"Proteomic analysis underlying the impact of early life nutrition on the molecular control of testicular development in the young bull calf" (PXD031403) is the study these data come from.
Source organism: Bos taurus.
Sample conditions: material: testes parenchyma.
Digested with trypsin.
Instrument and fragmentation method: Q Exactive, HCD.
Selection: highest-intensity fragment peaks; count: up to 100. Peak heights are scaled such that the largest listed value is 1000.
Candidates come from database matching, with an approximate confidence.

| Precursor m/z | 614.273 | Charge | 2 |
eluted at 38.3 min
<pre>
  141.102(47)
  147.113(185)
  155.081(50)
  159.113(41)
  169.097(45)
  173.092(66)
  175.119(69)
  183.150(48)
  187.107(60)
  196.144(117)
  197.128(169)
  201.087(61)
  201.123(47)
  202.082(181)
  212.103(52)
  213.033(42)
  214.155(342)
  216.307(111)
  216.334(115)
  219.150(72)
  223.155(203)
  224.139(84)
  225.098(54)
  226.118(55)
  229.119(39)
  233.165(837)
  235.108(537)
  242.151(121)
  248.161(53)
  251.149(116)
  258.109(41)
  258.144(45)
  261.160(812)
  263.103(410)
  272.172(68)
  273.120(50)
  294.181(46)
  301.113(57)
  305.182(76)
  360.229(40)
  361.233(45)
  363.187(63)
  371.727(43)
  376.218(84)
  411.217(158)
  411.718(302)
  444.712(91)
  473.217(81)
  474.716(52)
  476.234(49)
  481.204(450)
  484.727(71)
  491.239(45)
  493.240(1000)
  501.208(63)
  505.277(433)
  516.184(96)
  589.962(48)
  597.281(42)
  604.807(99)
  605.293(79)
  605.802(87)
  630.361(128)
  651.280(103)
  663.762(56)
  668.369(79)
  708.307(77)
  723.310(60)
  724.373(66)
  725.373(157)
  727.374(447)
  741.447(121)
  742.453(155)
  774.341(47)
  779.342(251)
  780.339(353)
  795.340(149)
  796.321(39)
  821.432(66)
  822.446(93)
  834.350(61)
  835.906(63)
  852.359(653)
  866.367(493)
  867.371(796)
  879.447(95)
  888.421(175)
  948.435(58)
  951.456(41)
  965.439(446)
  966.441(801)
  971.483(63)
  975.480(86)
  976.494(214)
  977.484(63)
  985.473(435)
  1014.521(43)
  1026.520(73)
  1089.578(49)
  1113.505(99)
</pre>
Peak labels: y1 147.113, a2 235.108, y2-H2O 258.144, b2 263.103, y3 363.187, y9-NH3++ 474.716, y6 708.307, y7 795.340, y8-H2O 834.350, y8 852.359, y9 965.439
Best match: DFLGSSEESEK (prob. 0.99)
Modifications: none
Intensity explained: 16%
Bonds covered: 6 of 10
Protein match: Lethal giant larvae homolog 1 (Drosophila) (LLGL1, A1A4K4)
Position in protein: 1061-1071
Likely interfering peptide: LFVSGAC(+57.02)DASAK [z=2] - b2 261.160, y3 305.182, b3 360.229, y4 376.218, y6 651.280, y9 866.367